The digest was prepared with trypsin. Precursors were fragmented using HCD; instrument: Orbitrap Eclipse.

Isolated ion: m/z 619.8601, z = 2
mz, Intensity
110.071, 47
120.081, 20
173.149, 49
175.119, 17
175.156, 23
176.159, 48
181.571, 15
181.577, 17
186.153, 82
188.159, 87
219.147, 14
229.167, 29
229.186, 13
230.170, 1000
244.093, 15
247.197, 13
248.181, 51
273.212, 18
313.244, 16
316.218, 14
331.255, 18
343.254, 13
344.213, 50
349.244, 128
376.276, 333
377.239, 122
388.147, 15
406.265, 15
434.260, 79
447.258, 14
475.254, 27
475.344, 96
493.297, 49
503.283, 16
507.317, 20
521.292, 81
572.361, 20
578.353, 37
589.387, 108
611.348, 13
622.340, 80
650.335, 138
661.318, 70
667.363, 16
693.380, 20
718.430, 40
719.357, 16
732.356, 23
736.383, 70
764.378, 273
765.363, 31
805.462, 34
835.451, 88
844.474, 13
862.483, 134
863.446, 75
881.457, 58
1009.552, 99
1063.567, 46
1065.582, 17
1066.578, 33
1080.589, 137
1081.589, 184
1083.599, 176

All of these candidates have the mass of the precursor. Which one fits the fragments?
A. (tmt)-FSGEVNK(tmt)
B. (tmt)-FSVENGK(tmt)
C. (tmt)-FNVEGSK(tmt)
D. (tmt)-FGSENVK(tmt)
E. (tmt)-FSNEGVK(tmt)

D
b and y ions matched to peaks: 8 for A, 4 for B, 4 for C, 12 for D and 6 for E.

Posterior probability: 99%
Assigned peaks:
| m/z | ion |
|---|---|
| 120.081 | imm(F) |
| 230.170 | cleaved tag |
| 349.244 | a1 |
| 376.276 | y1 |
| 377.239 | b1 |
| 388.147 | internal-GSEN |
| 406.265 | a2 |
| 434.260 | b2 |
| 475.344 | y2 |
| 493.297 | a3 |
| 503.283 | b3-H2O |
| 521.292 | b3 |
| 572.361 | y3-NH3 |
| 589.387 | y3 |
| 611.348 | precursor-NH3++ |
| 622.340 | a4 |
| 650.335 | b4 |
| 718.430 | y4 |
| 736.383 | a5 |
| 764.378 | b5 |
| 805.462 | y5 |
| 835.451 | a6 |
| 844.474 | y6-H2O |
| 862.483 | y6 |
| 863.446 | b6 |
Probably co-isolated: (tmt)-NMADAMK(tmt) (2+, m/z 619.83): b2 475.254, y2 507.317, y3 578.353, b4 661.318, y4 693.380, b5 732.356